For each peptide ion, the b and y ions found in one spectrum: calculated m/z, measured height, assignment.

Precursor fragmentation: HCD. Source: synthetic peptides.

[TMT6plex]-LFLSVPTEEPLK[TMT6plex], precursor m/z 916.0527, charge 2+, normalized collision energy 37
343.254 <58> [b1]
376.276 <48> [y1]
489.360 <4> [y2]
490.323 <60> [b2]
521.803 <2> [y7²⁺]
586.413 <100> [y3]
603.407 <48> [b3]
690.439 <92> [b4]
715.455 <17> [y4]
789.507 <43> [b5]
844.498 <7> [y5]
945.545 <5> [y6]
987.608 <2> [b7]
1042.598 <78> [y7]
1116.650 <4> [b8]
1141.667 <7> [y8]
1228.699 <10> [y9]
1245.693 <7> [b9]
1341.783 <5> [y10]
1455.830 <1> [b11]
1488.851 <5> [y11]

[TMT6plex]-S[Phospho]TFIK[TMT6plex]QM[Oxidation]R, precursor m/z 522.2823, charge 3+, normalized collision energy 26
175.119 <40> [y1]
322.154 <5> [y2]
397.169 <49> [b1]
404.239 <39> [y4²⁺]
450.213 <11> [y3]
460.781 <67> [y5²⁺]
534.315 <34> [y6²⁺]
558.317 <67> [b5²⁺]
584.839 <100> [y7²⁺]
622.346 <35> [b6²⁺]
645.285 <29> [b3]
695.864 <35> [b7²⁺]
758.369 <11> [b4]

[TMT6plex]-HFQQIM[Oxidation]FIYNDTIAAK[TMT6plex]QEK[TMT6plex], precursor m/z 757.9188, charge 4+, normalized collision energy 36
321.682 <11> [b3²⁺]
367.229 <11> [b1]
376.276 <44> [y1]
385.711 <89> [b4²⁺]
442.253 <56> [b5²⁺]
514.298 <11> [b2]
515.771 <100> [b6²⁺]
531.340 <22> [y5²⁺]
566.858 <33> [y6²⁺]
589.305 <22> [b7²⁺]
623.400 <22> [y7²⁺]
633.377 <11> [y3]
642.356 <33> [b3]
673.924 <56> [y8²⁺]
731.438 <44> [y9²⁺]
770.415 <44> [b4]
788.459 <67> [y10²⁺]
869.991 <100> [y11²⁺]
883.499 <33> [b5]
926.533 <22> [y12²⁺]
1000.067 <22> [y13²⁺]
1030.534 <11> [b6]
1132.709 <11> [y6]

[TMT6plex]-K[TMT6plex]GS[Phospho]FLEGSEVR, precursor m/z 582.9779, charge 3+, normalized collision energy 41
175.119 <100> [y1]
274.187 <87> [y2]
294.218 <11> [b1²⁺]
322.728 <14> [b2²⁺]
547.283 <31> [y5]
600.825 <5> [b6²⁺]
676.326 <16> [y6]
789.410 <8> [y7]

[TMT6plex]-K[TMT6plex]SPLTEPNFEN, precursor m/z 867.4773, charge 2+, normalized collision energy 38
133.061 <8> [y1]
409.172 <5> [y3]
493.326 <51> [b5²⁺]
557.847 <100> [b6²⁺]
587.428 <43> [b1]
606.374 <32> [b7²⁺]
620.267 <12> [y5]
663.395 <58> [b8²⁺]
674.460 <28> [b2]
736.929 <7> [b9²⁺]
771.513 <2> [b3]
801.451 <3> [b10²⁺]
884.597 <16> [b4]
985.645 <14> [b5]
1114.687 <27> [b6]
1325.783 <4> [b8]

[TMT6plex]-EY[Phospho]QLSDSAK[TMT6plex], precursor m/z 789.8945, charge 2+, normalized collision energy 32
359.213 <36> [b1]
376.276 <51> [y1]
447.313 <14> [y2]
534.345 <100> [y3]
602.242 <13> [b2]
649.372 <15> [y4]
730.301 <20> [b3]
736.404 <31> [y5]
843.385 <19> [b4]
849.488 <15> [y6]
977.547 <7> [y7]
1045.444 <55> [b6]
1203.513 <6> [b8]
1220.576 <7> [y8]

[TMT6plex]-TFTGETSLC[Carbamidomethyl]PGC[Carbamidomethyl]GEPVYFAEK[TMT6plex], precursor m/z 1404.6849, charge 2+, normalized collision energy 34
331.218 <20> [b1]
376.276 <66> [y1]
478.286 <18> [b2]
505.318 <29> [y2]
576.355 <35> [y3]
579.334 <33> [b3]
723.424 <61> [y4]
765.398 <48> [b5]
866.446 <26> [b6]
886.487 <60> [y5]
953.478 <39> [b7]
1066.562 <56> [b8]
1082.608 <100> [y7]
1226.592 <90> [b9]
1268.672 <25> [y9]
1380.667 <14> [b11]
1485.724 <13> [y11]
1582.777 <65> [y12]
1726.761 <12> [b14]
1742.808 <20> [y13]

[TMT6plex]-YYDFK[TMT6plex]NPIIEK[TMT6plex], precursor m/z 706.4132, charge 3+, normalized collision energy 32
376.276 <22> [y1]
393.234 <15> [b1]
414.773 <4> [y5²⁺]
505.318 <28> [y2]
556.297 <7> [b2]
588.329 <26> [b5²⁺]
618.402 <46> [y3]
645.350 <89> [b6²⁺]
650.424 <9> [y7²⁺]
671.324 <64> [b3]
693.877 <19> [b7²⁺]
723.958 <100> [y8²⁺]
731.486 <9> [y4]
750.419 <51> [b8²⁺]
781.471 <12> [y9²⁺]
806.961 <24> [b9²⁺]
818.392 <4> [b4]
828.539 <58> [y5]
863.003 <25> [y10²⁺]
871.482 <15> [b10²⁺]
942.582 <14> [y6]
1175.650 <2> [b5]
1289.693 <9> [b6]